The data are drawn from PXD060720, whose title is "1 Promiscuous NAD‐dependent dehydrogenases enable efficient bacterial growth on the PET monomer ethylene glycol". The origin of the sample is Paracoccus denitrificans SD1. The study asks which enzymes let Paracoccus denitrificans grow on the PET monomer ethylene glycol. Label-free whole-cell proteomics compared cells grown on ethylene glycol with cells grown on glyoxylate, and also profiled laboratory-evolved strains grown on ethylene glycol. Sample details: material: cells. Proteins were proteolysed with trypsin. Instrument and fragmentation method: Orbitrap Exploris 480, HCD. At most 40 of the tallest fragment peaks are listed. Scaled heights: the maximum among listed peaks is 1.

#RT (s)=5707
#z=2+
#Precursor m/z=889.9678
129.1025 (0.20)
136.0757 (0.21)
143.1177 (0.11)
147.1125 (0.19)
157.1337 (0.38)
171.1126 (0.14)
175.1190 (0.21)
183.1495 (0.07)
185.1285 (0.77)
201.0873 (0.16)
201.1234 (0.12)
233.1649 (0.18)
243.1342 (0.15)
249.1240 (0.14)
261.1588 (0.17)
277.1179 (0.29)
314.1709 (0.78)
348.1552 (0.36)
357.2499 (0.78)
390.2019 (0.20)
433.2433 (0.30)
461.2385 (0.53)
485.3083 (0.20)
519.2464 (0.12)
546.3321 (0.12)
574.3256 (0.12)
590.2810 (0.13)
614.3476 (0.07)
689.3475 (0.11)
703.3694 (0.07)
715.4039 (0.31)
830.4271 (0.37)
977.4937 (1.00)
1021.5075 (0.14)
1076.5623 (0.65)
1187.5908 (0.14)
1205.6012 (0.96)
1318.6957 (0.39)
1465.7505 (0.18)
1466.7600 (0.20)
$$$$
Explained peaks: 977.4937 (y9), 1205.6012 (y11), 357.2499 (y3), 314.1709 (b3), 185.1285 (b2), 1076.5623 (y10), 461.2385 (b4), 1318.6957 (y12), 157.1337 (a2), 830.4271 (y8), 348.1552 (int. AEF), 715.4039 (y7), 433.2433 (a4), 277.1179 (int. EF), 390.2019 (int. EFI), 1466.7600 (y13 M+1), 129.1025 (y1-H2O), 485.3083 (y5), 147.1125 (y1), 233.1649 (int. FI-CO), 1465.7505 (y13), 261.1588 (int. FI), 201.0873 (int. AE), 243.1342 (int. IE), 1187.5908 (y11-H2O), 249.1240 (int. EF-CO), 519.2464 (int. EFIE), 546.3321 (a5), 574.3256 (b5), 703.3694 (b6), 614.3476 (y6)
Candidates:
- LAEFIEVFDTEGAPLK, probability 99%
Modified residues: none | Molecular formula: C83H127N17O26 | Mass error: +4.1 ppm | Backbone bonds with an ion: 12 of 15